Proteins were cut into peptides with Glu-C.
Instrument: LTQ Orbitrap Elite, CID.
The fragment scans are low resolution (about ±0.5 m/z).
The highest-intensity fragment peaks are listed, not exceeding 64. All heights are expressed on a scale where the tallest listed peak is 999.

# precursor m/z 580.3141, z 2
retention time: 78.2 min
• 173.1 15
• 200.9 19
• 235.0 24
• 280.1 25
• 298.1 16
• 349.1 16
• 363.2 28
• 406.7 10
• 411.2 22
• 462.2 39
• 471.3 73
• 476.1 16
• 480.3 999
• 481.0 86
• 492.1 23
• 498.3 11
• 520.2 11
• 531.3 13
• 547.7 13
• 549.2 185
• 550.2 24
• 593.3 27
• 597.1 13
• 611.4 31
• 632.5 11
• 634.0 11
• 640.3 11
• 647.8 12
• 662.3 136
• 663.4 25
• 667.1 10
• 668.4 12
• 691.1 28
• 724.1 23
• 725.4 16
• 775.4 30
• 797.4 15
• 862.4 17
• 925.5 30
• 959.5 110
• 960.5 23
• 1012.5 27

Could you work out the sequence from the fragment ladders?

Charge 2+ and m/z 580.3141 put the neutral mass of the precursor at 1158.614 Da.

y series, read from the C-terminus, starting from water plus a proton (19.018):
y2 235.0: +216.0 = a mass that would fit D + T, or E + S
y3 363.2: +128.2 = K/Q
y4 492.1: +128.9 = E
y5 549.2: +57.1 = G
y6 662.3: +113.1 = L/I
y7 775.4: +113.1 = L/I
y9 959.5: +184.1 = a mass that would fit A + L/I, or P + S
What remains between the final y ion and the whole peptide (MH+)? 200.1 = a mass that would fit A + E, or L/I + S, or T + V

Series: b; read from: N-terminus; start: a proton (1.007):
b 498.3: +497.3 = unidentified residues
b 611.4: +113.1 = L/I
b 668.4: +57.0 = G
b 797.4: +129.0 = E
b 925.5: +128.1 = K/Q
b 1012.5: +87.0 = S
Taking water and the last b ion from MH+ leaves 129.1 = E

Sequence with mass gaps: [gap 200.1][gap 184.1]LLGE(K/Q)SE. Any L could be I.

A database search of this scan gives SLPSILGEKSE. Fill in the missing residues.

200.1: SL, 200.116 by calculation
184.1: PS, 184.085 by calculation
Its calculated mass is 1158.613 Da, and the precursor gives 1158.614.

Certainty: confident, 99%
Annotated peaks: {"235.0": "y2", "280.1": "b3-H2O", "363.2": "y3", "471.3": "y9-H2O 2+", "480.3": "y9 2+ or b5-H2O", "492.1": "y4", "498.3": "b5", "549.2": "y5", "550.2": "y5 13C", "593.3": "b6-H2O", "611.4": "b6", "662.3": "y6", "663.4": "y6 13C", "668.4": "b7", "775.4": "y7", "797.4": "b8", "925.5": "b9", "959.5": "y9", "960.5": "y9 13C", "1012.5": "b10"}